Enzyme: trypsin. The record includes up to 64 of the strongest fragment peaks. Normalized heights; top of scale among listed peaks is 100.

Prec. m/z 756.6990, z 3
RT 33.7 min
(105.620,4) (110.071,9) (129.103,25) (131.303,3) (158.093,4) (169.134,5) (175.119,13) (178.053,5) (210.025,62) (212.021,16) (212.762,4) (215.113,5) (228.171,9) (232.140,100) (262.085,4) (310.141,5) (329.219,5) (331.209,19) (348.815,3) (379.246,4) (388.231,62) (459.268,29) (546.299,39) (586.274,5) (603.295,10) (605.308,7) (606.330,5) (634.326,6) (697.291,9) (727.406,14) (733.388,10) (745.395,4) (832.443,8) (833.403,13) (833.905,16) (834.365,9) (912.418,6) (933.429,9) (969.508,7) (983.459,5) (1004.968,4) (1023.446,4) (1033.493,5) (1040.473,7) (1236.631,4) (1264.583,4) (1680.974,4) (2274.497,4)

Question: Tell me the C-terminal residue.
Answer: Arginine (R).

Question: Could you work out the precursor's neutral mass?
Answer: 2267.075 Da, i.e. (m/z − 1.00728) × 3.

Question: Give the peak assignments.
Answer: y1 (175.119); y2 (232.140); y3 (331.209); y4 (388.231); y5 (459.268); y6 (546.299); y7 (697.291); y9 (933.429); y17^2 (833.403); b2 (228.171); b3 (329.219); b5 (603.295); b8 (912.418); b9 (983.459); b10 (1040.473); y1-17 (158.093); y2-17 (215.113); b5-17 (586.274); b10-17 (1023.446); int TC[Carbamidomethyl] (262.085); int PPD (310.141); imm H (110.071); y17^2 M+1 (833.905)

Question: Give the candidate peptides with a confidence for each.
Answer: {"VKTC[Carbamidomethyl]NPPDAGPVVVHC[Trioxidation]SAGVGR": "90%"}

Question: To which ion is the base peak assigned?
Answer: The peak at m/z 232.140 is y2: the last 2 residues (GR), charge 1+.

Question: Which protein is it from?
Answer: Receptor-type tyrosine-protein phosphatase S (Ptprs, Q64605, Rattus norvegicus), residues 1533 to 1554; number of other genes with the same peptide: 3.

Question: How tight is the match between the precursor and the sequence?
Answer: Calc. m/z 756.7002, error -1.5 ppm.

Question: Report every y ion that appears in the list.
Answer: y1, y2, y3, y4, y5, y6, y7, y9 and y17.